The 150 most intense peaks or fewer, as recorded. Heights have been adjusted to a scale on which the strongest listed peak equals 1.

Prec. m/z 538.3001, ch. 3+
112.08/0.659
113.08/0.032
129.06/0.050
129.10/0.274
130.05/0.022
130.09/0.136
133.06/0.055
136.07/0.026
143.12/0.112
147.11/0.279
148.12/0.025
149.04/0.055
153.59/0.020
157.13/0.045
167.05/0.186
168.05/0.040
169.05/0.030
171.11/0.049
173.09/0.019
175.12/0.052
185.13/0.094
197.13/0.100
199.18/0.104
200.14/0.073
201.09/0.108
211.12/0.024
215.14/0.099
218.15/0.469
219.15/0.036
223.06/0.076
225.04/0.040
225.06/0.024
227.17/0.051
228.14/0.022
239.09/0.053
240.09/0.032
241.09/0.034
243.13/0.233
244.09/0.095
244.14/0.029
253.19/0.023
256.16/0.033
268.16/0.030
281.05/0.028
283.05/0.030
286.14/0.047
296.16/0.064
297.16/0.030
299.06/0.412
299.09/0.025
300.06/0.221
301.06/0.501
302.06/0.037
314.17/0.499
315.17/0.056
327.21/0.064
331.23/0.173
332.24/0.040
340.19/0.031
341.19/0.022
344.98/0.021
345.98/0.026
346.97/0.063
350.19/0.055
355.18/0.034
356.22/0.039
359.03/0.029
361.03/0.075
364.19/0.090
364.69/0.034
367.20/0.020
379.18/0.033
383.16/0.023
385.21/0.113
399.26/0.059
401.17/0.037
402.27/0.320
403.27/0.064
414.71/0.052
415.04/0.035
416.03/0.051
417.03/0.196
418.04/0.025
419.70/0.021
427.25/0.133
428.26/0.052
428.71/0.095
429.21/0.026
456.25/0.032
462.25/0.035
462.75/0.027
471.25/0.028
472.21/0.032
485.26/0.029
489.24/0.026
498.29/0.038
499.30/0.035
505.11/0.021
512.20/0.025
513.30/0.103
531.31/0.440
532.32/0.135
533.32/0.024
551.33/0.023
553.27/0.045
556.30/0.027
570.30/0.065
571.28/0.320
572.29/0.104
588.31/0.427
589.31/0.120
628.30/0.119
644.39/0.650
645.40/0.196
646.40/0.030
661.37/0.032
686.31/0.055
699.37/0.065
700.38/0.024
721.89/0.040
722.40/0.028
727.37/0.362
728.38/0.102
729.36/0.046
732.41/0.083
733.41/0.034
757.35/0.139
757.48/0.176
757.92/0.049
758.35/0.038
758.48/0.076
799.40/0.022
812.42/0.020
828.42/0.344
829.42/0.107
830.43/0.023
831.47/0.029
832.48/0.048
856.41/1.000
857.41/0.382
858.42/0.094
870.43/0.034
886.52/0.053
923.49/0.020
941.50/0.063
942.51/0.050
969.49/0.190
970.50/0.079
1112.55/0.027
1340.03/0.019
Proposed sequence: VAREDK(+27.99)EILEALAK
Reliability: probable
Chemical formula: C70H121N19O24
Monoisotopic mass: 1611.8832 Da
Precursor mass error: -2.9 ppm
Explained intensity: 63%
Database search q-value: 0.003
Protein match: Peroxiredoxin (bcp2, A0A0K2GIB3)
Taxon: Nitrospira moscoviensis
Precursor neutral mass: 1611.878 Da
Order not fixed by the main ion series: V1-A2
Fragment assignments: 129.10 = y1-H2O; 130.09 = y1-NH3; 143.12 = a2; 147.11 = y1; 148.12 = y1 isotope; 157.13 = internal AL-CO; 171.11 = b2; 173.09 = internal EA-CO; 185.13 = internal AL; 199.18 = internal IL-CO; 200.14 = y2-H2O; 201.09 = internal EA; 215.14 = internal EI-CO; 218.15 = y2; 219.15 = y2 isotope; 227.17 = internal IL; 228.14 = internal AR; 243.13 = internal EI; 244.14 = internal EI isotope; 256.16 = internal ALA; 286.14 = internal K(+27.99)E; 296.16 = internal LEA-H2O; 314.17 = internal LEA; 315.17 = internal LEA isotope; 327.21 = b3; 331.23 = y3; 332.24 = y3 isotope; 355.18 = b6-H2O 2+; 356.22 = internal EIL; 364.19 = b6 2+; 364.69 = b6 2+ isotope; 385.21 = internal EALA; 402.27 = y4; 403.27 = y4 isotope; 419.70 = b7-H2O 2+; 427.25 = internal ILEA; 428.26 = a4; 428.71 = b7 2+; 429.21 = b7 2+ isotope; 456.25 = b4; 472.21 = internal ARED; 485.26 = b8 2+; 513.30 = y5-H2O; 531.31 = y5; 532.32 = y5 isotope; 533.32 = y5 2nd isotope; 553.27 = b5-H2O; 571.28 = b5; 572.29 = b5 isotope; 644.39 = y6; 645.40 = y6 isotope; 646.40 = y6 2nd isotope; 699.37 = a6; 700.38 = a6 isotope; 721.89 = y12 2+; 727.37 = b6; 728.38 = b6 isotope; 757.48 = y7; 758.48 = y7 isotope; 828.42 = a7; 829.42 = a7 isotope; 830.43 = a7 2nd isotope; 856.41 = b7; 857.41 = b7 isotope; 858.42 = b7 2nd isotope; 886.52 = y8; 941.50 = a8; 942.51 = a8 isotope; 969.49 = b8; 970.50 = b8 isotope

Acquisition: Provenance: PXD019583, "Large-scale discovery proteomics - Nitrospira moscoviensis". Organism of origin: Nitrospira moscoviensis. Sample details: run type: fraction series; strain: M-1; genome: NZ_CP011801.1; material: cells; medium: NOB mineral salts medium with nitrite; setting: membrane bioreactor, steady state; extract: soluble protein fraction, high pH reversed-phase fractionated; fraction: high pH fraction 3. The proteins had been digested by trypsin. Spectra from Q Exactive.